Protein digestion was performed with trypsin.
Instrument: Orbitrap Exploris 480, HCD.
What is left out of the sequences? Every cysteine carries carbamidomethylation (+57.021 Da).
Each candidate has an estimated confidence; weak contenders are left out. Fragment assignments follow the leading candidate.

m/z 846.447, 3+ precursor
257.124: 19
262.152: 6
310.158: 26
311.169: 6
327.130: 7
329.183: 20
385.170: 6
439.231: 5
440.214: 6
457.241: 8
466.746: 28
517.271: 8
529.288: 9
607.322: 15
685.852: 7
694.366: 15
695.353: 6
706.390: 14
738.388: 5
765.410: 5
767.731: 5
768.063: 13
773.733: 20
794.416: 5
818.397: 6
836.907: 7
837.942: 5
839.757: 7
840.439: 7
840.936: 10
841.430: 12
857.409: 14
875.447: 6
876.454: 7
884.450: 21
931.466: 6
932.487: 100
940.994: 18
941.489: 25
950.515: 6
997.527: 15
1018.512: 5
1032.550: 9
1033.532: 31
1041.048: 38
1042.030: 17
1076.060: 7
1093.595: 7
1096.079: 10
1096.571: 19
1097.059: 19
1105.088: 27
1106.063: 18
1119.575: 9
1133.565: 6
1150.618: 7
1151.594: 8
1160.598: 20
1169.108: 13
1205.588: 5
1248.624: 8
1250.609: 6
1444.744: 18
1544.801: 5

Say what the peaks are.
262.152 is y2 +SR, 607.322 is y5 +TML, 706.390 is y6 +V, 932.487 is y8 +PE, 466.746 is y8²⁺, 1033.532 is y9 +T, 517.271 is y9²⁺, 694.366 is y10²⁺ +K[+226.0776], 1444.744 is y11 +G, 840.936 is y13²⁺ +HV, 884.450 is y14²⁺ +S, 940.994 is y15²⁺ +L, 997.527 is y16²⁺ +L, 1041.048 is y17²⁺ +S, 1105.088 is y18²⁺ +Q, 1169.108 is y19²⁺ +Q, 329.183 is b3 +SIQ, 457.241 is b4 +Q, 1093.595 is b10, 1150.618 is b11 +G, 818.397 is y7-NH3, 685.852 is y10-NH3²⁺, 875.447 is y14-H2O²⁺, 1032.550 is y17-NH3²⁺, 1096.079 is y18-H2O²⁺, 1096.571 is y18-NH3²⁺, 1160.598 is y19-NH3²⁺, 311.169 is b3-H2O, 439.231 is b4-H2O, 440.214 is b4-NH3, 794.416 is b13-H2O²⁺, 840.439 is prec-H2O³⁺, 257.124 is internal-QQ, 941.489 is y15²⁺ 13C

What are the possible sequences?
SIQQSLLSHVGK[+226.0776]TPEVTMLSR
Probability: 0.90
Also possible: nothing close

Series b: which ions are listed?
b3, b4, b10 and b11.

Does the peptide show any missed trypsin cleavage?
It has none.

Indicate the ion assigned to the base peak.
At m/z 932.487 the ion is y8, which denotes the last 8 residues (PEVTMLSR), charge 1+.